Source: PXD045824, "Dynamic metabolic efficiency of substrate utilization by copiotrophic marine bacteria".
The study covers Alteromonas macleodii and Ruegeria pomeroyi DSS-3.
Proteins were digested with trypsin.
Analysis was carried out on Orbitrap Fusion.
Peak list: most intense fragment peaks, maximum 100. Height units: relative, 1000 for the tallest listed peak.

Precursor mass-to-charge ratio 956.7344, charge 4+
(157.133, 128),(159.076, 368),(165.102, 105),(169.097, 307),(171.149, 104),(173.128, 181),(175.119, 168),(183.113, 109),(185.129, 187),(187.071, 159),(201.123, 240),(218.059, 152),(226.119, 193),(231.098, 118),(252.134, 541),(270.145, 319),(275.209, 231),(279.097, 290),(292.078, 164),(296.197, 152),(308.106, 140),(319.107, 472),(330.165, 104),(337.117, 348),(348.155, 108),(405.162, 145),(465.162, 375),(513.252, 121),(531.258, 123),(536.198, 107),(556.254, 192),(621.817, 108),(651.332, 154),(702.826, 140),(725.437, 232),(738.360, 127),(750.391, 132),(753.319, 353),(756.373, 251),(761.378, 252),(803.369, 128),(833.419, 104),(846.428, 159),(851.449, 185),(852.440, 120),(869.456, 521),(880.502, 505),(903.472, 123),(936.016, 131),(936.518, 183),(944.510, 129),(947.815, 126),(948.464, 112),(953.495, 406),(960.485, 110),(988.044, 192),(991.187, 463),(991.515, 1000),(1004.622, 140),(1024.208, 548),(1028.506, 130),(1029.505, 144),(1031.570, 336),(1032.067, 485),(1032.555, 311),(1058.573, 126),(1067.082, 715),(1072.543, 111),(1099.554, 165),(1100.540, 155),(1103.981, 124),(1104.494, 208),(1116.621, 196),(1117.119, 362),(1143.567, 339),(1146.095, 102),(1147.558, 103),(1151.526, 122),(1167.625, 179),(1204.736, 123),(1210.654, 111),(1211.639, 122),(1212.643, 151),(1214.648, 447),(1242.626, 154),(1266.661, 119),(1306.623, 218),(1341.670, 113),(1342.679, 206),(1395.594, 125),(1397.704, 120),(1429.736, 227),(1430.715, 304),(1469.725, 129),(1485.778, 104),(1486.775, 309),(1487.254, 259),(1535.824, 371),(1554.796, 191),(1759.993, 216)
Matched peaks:
275.209 → y2 +KK
1004.622 → y8
1204.736 → y10 +TV
1759.993 → y15
880.502 → y15++
988.044 → y17++ +SQ
1031.570 → y18++ +S
1067.082 → y19++ +A
1116.621 → y20++ +V
1210.654 → y22++ +ST
201.123 → b2 +VT
531.258 → b5 +IGC[+57.0215]
756.373 → b8 +GPA
869.456 → b9 +I
1147.558 → b11 +YD
936.016 → y16-NH3++
1058.573 → y19-NH3++
1469.725 → y27-NH3++
183.113 → b2-H2O
296.197 → b3-H2O
513.252 → b5-H2O
738.360 → b8-H2O
851.449 → b9-H2O
173.128 → a2
226.119 → internal-GPA
330.165 → internal-SEL
465.162 → internal-YDAD
936.518 → y16-NH3++ 13C
1032.067 → y18++ 13C
1117.119 → y20++ 13C
Hits:
1. VTIGC[+57.0215]GPAIYDADASTVASSQPSELETVKNNFLIKK (probable, 90%)
Chemical formula: C167H271N43O57S
Calculated mass: 3822.9350 Da
Mass error: -6.9 ppm
Protein's organism: Ruegeria pomeroyi